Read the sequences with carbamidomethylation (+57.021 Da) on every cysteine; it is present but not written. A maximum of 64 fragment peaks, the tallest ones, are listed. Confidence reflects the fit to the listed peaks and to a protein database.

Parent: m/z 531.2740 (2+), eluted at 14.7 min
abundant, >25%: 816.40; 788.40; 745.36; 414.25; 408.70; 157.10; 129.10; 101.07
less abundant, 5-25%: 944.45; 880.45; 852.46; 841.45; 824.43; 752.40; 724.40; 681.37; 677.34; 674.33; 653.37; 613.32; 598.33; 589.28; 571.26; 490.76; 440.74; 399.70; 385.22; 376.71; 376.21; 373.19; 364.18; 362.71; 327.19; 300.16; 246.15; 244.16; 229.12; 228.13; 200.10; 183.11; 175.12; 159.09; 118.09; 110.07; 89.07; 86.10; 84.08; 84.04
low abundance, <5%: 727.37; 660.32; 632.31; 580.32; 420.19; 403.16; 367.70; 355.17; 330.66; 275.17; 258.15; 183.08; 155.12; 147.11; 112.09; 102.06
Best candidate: GVTRPSM(+15.99)AQV - 99%
Elemental formula: C43H76N14O15S
Theoretical neutral mass: 1060.5335 Da
Precursor mass error: -0.1 ppm
Bonds covered: 7 of 9
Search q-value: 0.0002
From protein: MARVEL domain-containing protein (ASPBRDRAFT_33788, A0A1L9U8J0)
Organism: Aspergillus brasiliensis
Neutral mass: 1060.533 Da
Order not shown by the fragments: G1-V2, P5-S6
Identified fragments: y1 at 118.09; y2 at 246.15; b2 at 157.10; b3 at 258.15; b4 at 414.25; b6 at 598.33; b7 at 745.36; b7++ at 373.19; b8 at 816.40; b8++ at 408.70; b9 at 944.45; y2-H2O at 228.13; y2-NH3 at 229.12; y3-NH3 at 300.16; y8-CH4SO at 841.45; b6-H2O at 580.32; b7-CH4SO at 681.37; b7-H2O++ at 364.18; b8-CH4SO at 752.40; b8-H2O++ at 399.70; a2 at 129.10; internal AQ at 200.10; internal PSM(+15.99)A at 403.16; imm Q-NH3 at 84.04; imm Q at 101.07; imm R-NH3 at 112.09

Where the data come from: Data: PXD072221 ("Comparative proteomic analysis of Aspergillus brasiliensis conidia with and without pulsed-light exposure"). Source species: Aspergillus brasiliensis CBS 101740. Proteins briefly migrated in SDS-PAGE, excised as a single band, cysteines alkylated, trypsin digested; label-free LC-MS/MS on a Q Exactive HF. Digestion enzyme: trypsin. Mass spectrometer used: Q Exactive HF.